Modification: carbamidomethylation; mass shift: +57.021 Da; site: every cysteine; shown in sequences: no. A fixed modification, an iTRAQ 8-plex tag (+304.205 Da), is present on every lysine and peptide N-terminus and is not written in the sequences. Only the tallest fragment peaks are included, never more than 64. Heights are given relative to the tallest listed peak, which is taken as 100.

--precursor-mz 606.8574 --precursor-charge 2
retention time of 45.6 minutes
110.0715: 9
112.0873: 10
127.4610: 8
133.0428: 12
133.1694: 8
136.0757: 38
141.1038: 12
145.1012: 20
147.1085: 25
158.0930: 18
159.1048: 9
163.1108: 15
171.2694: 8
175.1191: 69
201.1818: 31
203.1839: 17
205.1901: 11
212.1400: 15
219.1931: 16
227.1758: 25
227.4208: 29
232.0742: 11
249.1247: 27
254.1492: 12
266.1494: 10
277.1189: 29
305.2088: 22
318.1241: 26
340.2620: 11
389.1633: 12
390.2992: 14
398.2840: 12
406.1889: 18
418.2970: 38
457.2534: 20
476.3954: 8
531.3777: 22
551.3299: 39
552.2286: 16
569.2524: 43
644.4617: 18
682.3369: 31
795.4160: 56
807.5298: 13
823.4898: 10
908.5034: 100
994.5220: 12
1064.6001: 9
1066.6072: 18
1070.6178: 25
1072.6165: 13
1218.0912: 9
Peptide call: ILLYACR, 0.98
Elemental formula: C48[13C]7H93N14[15N]O13S | Share of listed intensity explained: 41% | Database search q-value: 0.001 | Observed mass: 1211.700 Da | Order not shown by the fragments: A5-C6
Assigned peaks: y1+ +R = 175.12, y3+ +AC = 406.19, y4+ +Y = 569.25, y5+ +L = 682.34, y6+ +L = 795.42, b1+ +I = 418.30, b2+ +L = 531.38, b3+ +L = 644.46, b4+ +Y = 807.53, y1-NH3+ = 158.09, y2-NH3+ = 318.12, y3-NH3+ = 389.16, y4-NH3+ = 552.23, a1+ = 390.30, imm(R-NH3) = 112.09, imm(C(cam)) = 133.04, imm(Y) = 136.08

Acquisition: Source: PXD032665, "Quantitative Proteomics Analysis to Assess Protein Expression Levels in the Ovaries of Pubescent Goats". The sample analysed here came from Capra hircus. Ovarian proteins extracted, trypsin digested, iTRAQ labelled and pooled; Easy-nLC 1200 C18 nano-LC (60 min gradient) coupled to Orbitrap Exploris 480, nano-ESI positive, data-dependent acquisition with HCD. The sample: strain: Anhui white goat; material: ovary; itraq mix: prepubertal and pubertal ovaries. Protease used: trypsin.